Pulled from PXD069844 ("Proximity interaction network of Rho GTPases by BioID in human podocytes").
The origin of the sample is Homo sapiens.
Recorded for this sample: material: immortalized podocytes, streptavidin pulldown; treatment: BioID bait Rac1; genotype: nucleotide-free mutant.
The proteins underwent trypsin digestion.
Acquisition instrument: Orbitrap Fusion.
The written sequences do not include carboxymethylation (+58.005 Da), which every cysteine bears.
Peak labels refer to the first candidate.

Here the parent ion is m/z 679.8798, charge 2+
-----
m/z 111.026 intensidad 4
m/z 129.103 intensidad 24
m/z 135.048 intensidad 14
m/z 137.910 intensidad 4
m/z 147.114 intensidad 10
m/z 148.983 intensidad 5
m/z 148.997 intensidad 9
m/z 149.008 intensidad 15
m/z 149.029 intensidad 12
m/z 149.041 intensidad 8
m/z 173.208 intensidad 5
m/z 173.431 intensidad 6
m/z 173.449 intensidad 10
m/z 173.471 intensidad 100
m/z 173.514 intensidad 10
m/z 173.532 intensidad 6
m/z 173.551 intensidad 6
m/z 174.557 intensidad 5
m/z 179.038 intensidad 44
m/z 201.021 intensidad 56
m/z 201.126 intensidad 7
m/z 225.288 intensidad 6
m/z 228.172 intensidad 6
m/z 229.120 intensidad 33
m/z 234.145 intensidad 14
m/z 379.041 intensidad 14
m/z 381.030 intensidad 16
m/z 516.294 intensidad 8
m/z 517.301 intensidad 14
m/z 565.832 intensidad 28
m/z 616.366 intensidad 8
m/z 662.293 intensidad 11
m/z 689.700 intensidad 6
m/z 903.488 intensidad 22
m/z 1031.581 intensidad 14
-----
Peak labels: 147.11 [y1 +K], 234.15 [y2 +S], 517.30 [y5 +PSV], 903.49 [y8 +EEK], 1031.58 [y9 +K], 516.29 [y9(2+)], 565.83 [y10(2+) +V], 229.12 [b2 +VE], 129.10 [y1-H2O], 201.13 [a2]
What it could be:
  VEVKEEKPSVSK	very high, 99%
Formula: C59H103N15O21 | Mass error: -0.2 ppm | Share of listed intensity explained: 31% | Bond coverage: 6 of 11